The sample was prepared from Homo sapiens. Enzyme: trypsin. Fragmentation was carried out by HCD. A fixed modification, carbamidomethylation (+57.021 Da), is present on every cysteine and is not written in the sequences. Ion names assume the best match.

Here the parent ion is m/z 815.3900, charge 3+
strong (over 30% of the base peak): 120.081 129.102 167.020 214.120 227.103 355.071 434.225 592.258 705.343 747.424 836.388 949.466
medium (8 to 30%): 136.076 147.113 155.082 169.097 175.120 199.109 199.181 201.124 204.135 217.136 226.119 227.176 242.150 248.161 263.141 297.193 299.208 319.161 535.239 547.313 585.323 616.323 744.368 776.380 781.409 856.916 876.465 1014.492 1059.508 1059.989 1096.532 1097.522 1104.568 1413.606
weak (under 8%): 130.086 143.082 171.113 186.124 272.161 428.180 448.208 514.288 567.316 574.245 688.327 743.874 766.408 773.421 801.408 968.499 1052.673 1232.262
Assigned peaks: 147.113 [y1], 204.135 [y2], 319.161 [y3], 448.208 [y4], 535.239 [y5], 592.258 [y6], 705.343 [y7], 836.388 [y8], 949.466 [y9], 1096.532 [y10], 171.113 [b2], 272.161 [b3], 514.288 [b5], 585.323 [b6], 129.102 [y1-18], 130.086 [y1-17], 186.124 [y2-18], 574.245 [y6-18], 567.316 [b6-18], 801.408 [b8-18], 120.081 [imm. F]
Candidate peptides:
* AVTLEASFTPDSQ[Deamidated]FIMIGSEDGK (probable, 90%)
* AVTLEASFTPDSQFIMIGSEDGK isolated at M+1 (unlikely, 10%)
Deamidation and a 13C precursor both add about 1 Da.
PTMs: deamidation on Q13
Chemical formula: C107H166N24O39S
Calculated mass: 2443.1465 Da
Precursor mass error: +0.7 ppm
Explained intensity: 41%
Protein: WD repeat-containing protein 82 (WDR82, Q6UXN9)
Protein's organism: Homo sapiens
Neutral mass: 2443.148 Da
Order not fixed by the main ion series: A1-V2, L4-E5, S7-Q13